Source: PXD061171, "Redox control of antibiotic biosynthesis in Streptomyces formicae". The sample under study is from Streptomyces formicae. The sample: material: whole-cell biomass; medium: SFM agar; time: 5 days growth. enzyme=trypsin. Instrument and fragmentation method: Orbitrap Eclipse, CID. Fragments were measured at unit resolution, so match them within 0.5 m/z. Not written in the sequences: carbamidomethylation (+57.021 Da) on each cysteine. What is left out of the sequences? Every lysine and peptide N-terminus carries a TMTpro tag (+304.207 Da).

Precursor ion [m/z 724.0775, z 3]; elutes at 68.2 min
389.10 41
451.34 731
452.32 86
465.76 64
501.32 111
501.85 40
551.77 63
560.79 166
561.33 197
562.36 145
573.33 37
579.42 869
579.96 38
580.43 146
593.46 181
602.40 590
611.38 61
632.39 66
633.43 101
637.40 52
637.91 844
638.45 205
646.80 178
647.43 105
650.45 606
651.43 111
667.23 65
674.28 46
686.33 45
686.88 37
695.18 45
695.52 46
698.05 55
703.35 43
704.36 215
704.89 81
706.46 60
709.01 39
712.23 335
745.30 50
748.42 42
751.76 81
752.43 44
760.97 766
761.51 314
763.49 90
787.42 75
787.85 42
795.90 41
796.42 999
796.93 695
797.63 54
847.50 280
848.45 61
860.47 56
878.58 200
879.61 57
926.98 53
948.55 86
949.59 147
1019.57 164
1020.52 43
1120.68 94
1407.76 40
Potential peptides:
  GADVTVTATTADLAQK, 0.99
Modified residues: only the fixed ones
Chemical formula: C81[13C]14H162N20[15N]4O32
Mass error: -1.4 ppm
Share of listed intensity explained: 73%
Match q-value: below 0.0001
Order not fixed by the main ion series: G1-V4
Ions assigned: 796.42 -> b14++, 579.42 -> y2, 637.91 -> b11-H2O++, 760.97 -> b13++, 451.34 -> y1, 650.45 -> y3, 602.40 -> b10-H2O++, 712.23 -> y11++, 847.50 -> b6, 704.36 -> b12++, 878.58 -> y5, 646.80 -> b11++, 560.79 -> b9++, 1019.57 -> b8, 949.59 -> y6, 651.43 -> y3 M+1, 501.32 -> b8-H2O++, 647.43 -> b4, 633.43 -> y3-NH3, 1120.68 -> b9, 763.49 -> y4, 452.32 -> y1 M+1, 948.55 -> b7, 787.42 -> b14-H2O++, 632.39 -> y3-H2O, 848.45 -> b6 M+1, 611.38 -> b10++, 879.61 -> y5 M+1, 695.52 -> b12-H2O++, 1020.52 -> b8 M+1, 748.42 -> b5, 1407.76 -> b12